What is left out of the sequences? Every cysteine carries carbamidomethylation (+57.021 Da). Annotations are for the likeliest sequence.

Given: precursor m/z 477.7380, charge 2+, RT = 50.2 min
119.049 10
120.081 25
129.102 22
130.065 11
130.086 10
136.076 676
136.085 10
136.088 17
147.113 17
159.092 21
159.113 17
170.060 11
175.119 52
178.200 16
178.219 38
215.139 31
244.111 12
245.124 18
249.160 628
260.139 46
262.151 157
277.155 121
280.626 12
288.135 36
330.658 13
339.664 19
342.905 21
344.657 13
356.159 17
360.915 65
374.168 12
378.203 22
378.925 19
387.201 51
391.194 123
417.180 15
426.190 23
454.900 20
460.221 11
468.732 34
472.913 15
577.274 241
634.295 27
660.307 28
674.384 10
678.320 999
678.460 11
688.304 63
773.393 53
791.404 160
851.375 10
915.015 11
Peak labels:
m/z 136.08: immonium Y
m/z 159.09: immonium W
m/z 175.12: y1
m/z 215.14: internal-LT
m/z 245.12: y2-NH3
m/z 249.16: a2
m/z 260.14: internal-TW-CO
m/z 262.15: y2
m/z 277.16: b2
m/z 280.63: y4-NH3++
m/z 288.14: internal-TW
m/z 330.66: y5-H2O++
m/z 339.66: y5++
m/z 374.17: y3-NH3
m/z 378.20: b3
m/z 387.20: y6-H2O++
m/z 391.19: y3
m/z 417.18: internal-TWE
m/z 468.73: prec-H2O++
m/z 577.27: y4
m/z 660.31: y5-H2O
m/z 678.32: y5
m/z 773.39: y6-H2O
m/z 791.40: y6
Top hit: YLTWESR
Reliability: 99%
Modified residues: none
Chemical formula: C44H63N11O13
Intensity explained: 87%

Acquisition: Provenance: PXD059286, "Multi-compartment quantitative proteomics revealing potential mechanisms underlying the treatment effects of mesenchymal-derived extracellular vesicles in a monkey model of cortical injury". Species sampled: Macaca mulatta. Sample details: material: depleted plasma; health: cortical injury of primary motor cortex; time: 14 days after injury (before second infusion). The peptides come from proteins digested with trypsin. Instrument and fragmentation method: Orbitrap Fusion Lumos, HCD.